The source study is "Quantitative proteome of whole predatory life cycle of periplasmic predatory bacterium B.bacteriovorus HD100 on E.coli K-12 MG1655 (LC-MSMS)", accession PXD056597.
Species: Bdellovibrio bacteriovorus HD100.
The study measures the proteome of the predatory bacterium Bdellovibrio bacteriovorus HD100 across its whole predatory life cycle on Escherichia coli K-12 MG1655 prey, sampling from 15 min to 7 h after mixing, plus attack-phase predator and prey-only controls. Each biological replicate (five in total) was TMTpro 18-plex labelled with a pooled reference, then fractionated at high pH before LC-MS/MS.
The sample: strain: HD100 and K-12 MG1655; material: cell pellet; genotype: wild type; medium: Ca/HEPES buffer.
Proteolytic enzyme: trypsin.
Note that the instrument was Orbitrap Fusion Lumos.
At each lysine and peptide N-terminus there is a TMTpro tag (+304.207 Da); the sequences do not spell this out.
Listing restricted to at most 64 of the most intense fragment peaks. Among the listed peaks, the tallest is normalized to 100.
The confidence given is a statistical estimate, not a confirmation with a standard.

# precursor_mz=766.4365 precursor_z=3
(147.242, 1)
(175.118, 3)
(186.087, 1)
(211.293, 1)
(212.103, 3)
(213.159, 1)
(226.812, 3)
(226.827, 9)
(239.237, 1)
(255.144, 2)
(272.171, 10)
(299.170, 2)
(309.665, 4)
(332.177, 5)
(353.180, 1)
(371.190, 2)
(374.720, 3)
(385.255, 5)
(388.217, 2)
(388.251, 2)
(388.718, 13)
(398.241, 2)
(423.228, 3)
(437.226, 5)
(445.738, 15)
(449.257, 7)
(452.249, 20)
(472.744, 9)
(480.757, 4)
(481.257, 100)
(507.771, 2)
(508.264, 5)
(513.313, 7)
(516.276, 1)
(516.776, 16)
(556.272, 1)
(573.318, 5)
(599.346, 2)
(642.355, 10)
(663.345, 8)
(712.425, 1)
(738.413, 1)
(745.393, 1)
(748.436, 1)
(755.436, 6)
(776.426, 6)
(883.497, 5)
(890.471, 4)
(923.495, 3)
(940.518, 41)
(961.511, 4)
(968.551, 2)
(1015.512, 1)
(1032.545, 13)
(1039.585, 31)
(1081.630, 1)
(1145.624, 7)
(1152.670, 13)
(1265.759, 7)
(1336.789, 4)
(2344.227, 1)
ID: M(ox)PNLNAALIVGQLEQLPR - 99%
Modified residues: oxidation on M1
Chemical formula: C95[13C]7H174N26[15N]2O29S
Monoisotopic mass: 2296.2898 Da
Precursor error: -0.9 ppm
Cleavages seen: 16 of 17
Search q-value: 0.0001
Species: Bdellovibrio bacteriovorus
Observed mass: 2296.288 Da
Residues whose order the peaks leave open: P2-N3
Interpreted peaks: y1 at 175.118, int. NA at 186.087, int. PN at 212.103, int. IV at 213.159, y2-NH3 at 255.144, y2 at 272.171, int. LNA at 299.170, int. QLE-H2O at 353.180, int. QLE at 371.190, y3 at 385.255, int. IVGQ at 398.241, b1 at 452.249, y4 at 513.313, b3-CH4SO at 599.346, y5 at 642.355, b3 at 663.345, b4-CH4SO at 712.425, y6-NH3 at 738.413, a4 at 748.436, y6 at 755.436, b4 at 776.426, y7 at 883.497, b5 at 890.471, y8-NH3 at 923.495, y8 at 940.518, b6 at 961.511, b7-CH4SO at 968.551, b7-NH3 at 1015.512, b7 at 1032.545, y9 at 1039.585, b8-CH4SO at 1081.630, b8 at 1145.624, y10 at 1152.670, y11 at 1265.759, y12 at 1336.789